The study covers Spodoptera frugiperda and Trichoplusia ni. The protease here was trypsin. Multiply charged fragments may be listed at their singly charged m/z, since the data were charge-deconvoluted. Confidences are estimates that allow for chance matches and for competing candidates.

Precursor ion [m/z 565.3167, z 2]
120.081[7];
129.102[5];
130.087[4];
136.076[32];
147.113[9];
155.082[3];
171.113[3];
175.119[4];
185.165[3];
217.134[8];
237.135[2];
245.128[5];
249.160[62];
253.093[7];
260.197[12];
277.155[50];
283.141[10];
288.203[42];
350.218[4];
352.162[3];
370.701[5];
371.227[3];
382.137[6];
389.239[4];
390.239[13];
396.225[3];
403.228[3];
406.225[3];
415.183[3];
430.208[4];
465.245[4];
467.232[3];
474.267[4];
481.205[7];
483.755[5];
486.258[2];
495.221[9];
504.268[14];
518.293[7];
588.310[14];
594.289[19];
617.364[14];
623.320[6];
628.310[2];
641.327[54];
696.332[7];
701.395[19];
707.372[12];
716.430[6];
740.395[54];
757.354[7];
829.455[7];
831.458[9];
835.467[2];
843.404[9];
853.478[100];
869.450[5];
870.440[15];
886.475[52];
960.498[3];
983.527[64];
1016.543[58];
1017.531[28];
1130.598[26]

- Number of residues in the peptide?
  The peptide has 9 residues.

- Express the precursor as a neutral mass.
  1128.619 Da, i.e. (m/z − 1.00728) × 2.

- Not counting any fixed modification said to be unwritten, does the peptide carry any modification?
  Modifications to report: none.

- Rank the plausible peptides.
  IYLVHDELK (confidence 99%)

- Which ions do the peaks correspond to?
    129.102 y1-H2O+
  130.087 y1-NH3+
  136.076 immonium Y
  147.113 y1+
  237.135 internal VH
  249.160 a2+
  253.093 internal HD
  260.197 y2+
  277.155 b2+
  350.218 internal LVH
  352.162 internal VHD
  370.701 y6++
  371.227 y3-H2O+
  382.137 internal HDE
  389.239 y3+
  390.239 b3+
  465.245 internal LVHD
  481.205 internal VHDE
  486.258 y4-H2O+
  495.221 internal HDEL
  504.268 y4+
  623.320 y5-H2O+
  641.327 y5+
  740.395 y6+
  835.467 y7-H2O+
  853.478 y7+
  870.440 b7+
  983.527 b8+
  1016.543 y8+